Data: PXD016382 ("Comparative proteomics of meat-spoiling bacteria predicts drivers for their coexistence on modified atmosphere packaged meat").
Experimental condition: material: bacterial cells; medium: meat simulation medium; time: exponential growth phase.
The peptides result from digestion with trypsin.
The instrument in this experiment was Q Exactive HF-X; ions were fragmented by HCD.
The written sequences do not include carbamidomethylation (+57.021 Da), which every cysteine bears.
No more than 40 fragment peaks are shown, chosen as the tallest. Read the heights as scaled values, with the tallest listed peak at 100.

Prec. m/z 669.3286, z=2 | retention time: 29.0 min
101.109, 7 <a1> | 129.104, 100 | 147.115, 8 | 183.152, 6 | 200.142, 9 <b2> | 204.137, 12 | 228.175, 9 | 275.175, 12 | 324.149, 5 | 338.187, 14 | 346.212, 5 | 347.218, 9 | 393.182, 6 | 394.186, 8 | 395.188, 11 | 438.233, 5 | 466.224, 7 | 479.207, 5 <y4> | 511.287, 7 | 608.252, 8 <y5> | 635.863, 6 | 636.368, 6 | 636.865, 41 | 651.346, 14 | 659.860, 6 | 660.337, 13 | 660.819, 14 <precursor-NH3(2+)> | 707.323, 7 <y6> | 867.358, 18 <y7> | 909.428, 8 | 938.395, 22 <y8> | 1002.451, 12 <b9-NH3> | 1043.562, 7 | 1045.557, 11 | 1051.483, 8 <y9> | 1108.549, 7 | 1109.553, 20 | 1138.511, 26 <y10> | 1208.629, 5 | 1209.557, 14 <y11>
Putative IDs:
1. KASLACVECGSR [near certain]
Modifications: only the fixed ones | Calculated monoisotopic mass: 1336.6228 Da | Precursor mass error: +14.9 ppm | Intensity explained: 29% | Bond coverage: 8 of 11 | Neutral mass: 1336.643 Da | Order taken from the database: C9-R12